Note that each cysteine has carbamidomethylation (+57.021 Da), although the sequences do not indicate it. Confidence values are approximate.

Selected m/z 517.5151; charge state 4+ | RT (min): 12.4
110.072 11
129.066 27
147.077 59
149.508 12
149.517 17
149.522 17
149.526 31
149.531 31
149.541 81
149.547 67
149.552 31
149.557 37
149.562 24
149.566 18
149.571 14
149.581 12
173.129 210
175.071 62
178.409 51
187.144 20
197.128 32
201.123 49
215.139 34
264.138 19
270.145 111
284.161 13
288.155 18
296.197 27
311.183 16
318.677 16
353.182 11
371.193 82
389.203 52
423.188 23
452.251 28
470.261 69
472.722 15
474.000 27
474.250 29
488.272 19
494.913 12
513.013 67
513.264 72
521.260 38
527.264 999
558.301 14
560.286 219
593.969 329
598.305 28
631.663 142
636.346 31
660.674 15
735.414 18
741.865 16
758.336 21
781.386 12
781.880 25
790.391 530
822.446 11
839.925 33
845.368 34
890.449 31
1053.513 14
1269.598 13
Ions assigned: 110.072 (Imm-H), 147.077 (a(2)+), 173.129 (internal SI-CO), 175.071 (b(2)+), 187.144 (internal IT-CO), 197.128 (internal VP), 201.123 (internal SI), 215.139 (internal IT), 264.138 (y(4)++), 270.145 (b(3)-H2O+), 288.155 (b(3)+), 311.183 (internal PGR), 371.193 (b(4)-H2O+), 389.203 (b(4)+), 423.188 (y(7)++), 470.261 (b(5)-H2O+), 472.722 (y(8)++), 474.000 (y(17)++++), 474.250 (y(17)++++ isotope), 488.272 (b(5)+), 494.913 (y(13)+++), 513.013 (precursor-H2O++++), 513.264 (precursor-NH3++++), 527.264 (y(4)+), 560.286 (y(15)+++), 593.969 (y(16)+++), 598.305 (y(5)+), 631.663 (y(17)+++), 636.346 (internal PGRPVE), 660.674 (y(18)+++), 741.865 (y(13)++), 758.336 (y(6)+), 781.386 (y(14)-H2O++), 781.880 (y(14)-NH3++), 790.391 (y(14)++), 839.925 (y(15)++), 845.368 (y(7)+), 890.449 (y(16)++), 1269.598 (y(11)+)
ID: SSITVPGRPVEVSCAHTNR
Confidence in the match: 99%
Molecular formula: C85H143N29O29S
Theoretical neutral mass: 2066.0327 Da
Matched intensity: 84%
Observed mass: 2066.031 Da
Specificity: one end was not made by the enzyme

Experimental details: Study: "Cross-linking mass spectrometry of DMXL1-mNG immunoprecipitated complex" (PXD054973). Organism: Homo sapiens. Cross-linking mass spectrometry was used to capture protein interactions within the DMXL1 complex, which relates to V-ATPase. DMXL1 tagged with mNeonGreen was affinity-purified from U2OS cells and the immune complexes were cross-linked on beads with DSSO. Experimental condition: strain: U2OS; material: cells; genotype: DMXL1-mNeonGreen tagged; extract: anti-mNeonGreen immunoprecipitate, DSSO cross-linked peptides. Digest: trypsin. Instrument and fragmentation method: Orbitrap Fusion Lumos, HCD.